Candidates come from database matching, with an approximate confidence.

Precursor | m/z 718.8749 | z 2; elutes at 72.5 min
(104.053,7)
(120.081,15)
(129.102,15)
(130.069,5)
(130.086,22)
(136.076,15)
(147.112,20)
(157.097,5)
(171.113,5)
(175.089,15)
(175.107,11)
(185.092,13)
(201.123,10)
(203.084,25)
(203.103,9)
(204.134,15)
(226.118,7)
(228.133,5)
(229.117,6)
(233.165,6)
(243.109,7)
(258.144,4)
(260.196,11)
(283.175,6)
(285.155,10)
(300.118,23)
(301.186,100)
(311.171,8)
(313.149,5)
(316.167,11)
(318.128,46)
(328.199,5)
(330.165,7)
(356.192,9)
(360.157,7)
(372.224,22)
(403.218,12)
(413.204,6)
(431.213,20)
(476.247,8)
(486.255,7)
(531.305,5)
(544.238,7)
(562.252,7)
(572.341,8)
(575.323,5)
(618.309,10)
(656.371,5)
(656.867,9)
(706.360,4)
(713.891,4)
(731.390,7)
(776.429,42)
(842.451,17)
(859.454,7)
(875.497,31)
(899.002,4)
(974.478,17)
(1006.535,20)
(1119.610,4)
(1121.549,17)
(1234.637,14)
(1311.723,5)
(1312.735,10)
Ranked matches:
* TTDLMVGFSLAPGK | firm
Modified residues: none | Formula: C64H105N15O20S | Theoretical neutral mass: 1435.7381 Da | Share of listed intensity explained: 65% | Bond coverage: 10 of 13 | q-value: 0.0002 | From protein: Uncharacterized protein (PBR_1709, D8DV93) | Protein positions: 611-624 | Protein's organism: Segatella baroniae | Measured neutral mass: 1435.735 Da | Residues the ladder does not order: G7-F8, S9-L10
Peak identities: 104.053 = immonium M, 120.081 = immonium F, 129.102 = y1-H2O+, 130.086 = y1-NH3+, 147.112 = y1+, 157.097 = internal VG, 175.107 = a2+, 185.092 = b2-H2O+, 201.123 = internal SL, 203.103 = b2+, 204.134 = y2+, 226.118 = internal APG, 229.117 = internal DL, 283.175 = y3-H2O+, 300.118 = b3-H2O+, 301.186 = y3+, 318.128 = b3+, 330.165 = internal TDL, 360.157 = internal DLM, 372.224 = y4+, 403.218 = a4+, 413.204 = b4-H2O+, 431.213 = b4+, 544.238 = b5-H2O+, 562.252 = b5+, 572.341 = y6+, 776.429 = y8+, 875.497 = y9+, 1006.535 = y10+, 1119.610 = y11+, 1234.637 = y12+
Likely also present: MALFDQINEDIK/2 at m/z 718.86, with 203.084 = b2+, 260.196 = y2+, 316.167 = b3+, 618.309 = y5+, 731.390 = y6+, 859.454 = y7+, 974.478 = y8+, 1121.549 = y9+

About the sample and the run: Organism: Segatella baroniae B14. Experimental condition: strain: B14; material: cells; medium: M2-B. Enzyme: trypsin. Measured on Q Exactive HF (HCD).